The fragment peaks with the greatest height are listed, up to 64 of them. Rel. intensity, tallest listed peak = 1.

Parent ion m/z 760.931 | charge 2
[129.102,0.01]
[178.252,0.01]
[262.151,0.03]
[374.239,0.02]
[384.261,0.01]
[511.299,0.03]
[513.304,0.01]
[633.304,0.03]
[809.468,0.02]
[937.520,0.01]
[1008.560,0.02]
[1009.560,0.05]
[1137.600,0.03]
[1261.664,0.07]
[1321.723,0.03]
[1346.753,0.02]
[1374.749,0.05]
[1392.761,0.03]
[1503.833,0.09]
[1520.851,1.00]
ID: KAALEAQNALHNIK
Confidence: 0.99
PTMs: none | Molecular formula: C66H113N21O20 | Explained intensity: 86% | Bonds covered: 10 of 13 | Protein: CUGBP Elav-like family member 2 (CELF2, O95319) | Residues: 94-107 | Species: Homo sapiens | Measured neutral mass: 1519.847 Da | Residues the ladder does not order: A3-L4, N8-L10
Identified fragments: precursor (1520.85); b12 (1261.66); b13 (1374.75); y12 (1321.72); y13 (1392.76); y10 (1137.60); y4 (511.30); y9 (1008.56); a13 (1346.75); y7 (809.47); y3 (374.24); b4 (384.26); y1-H2O (129.10); b5 (513.30); y8 (937.52)

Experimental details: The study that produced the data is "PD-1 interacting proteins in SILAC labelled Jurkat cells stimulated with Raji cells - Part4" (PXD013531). Organism(s): Homo sapiens. Recorded for this sample: strain: Jurkat T cells with heavy-labelled Raji B cells; material: PD-1-OST affinity-purified complexes from cell lysate; extract: Strep-Tactin affinity purification. Protein digestion was performed with trypsin. Measured on Orbitrap Fusion Lumos. Fragment m/z values are singly charged equivalents where a charge could be assigned, and as recorded otherwise.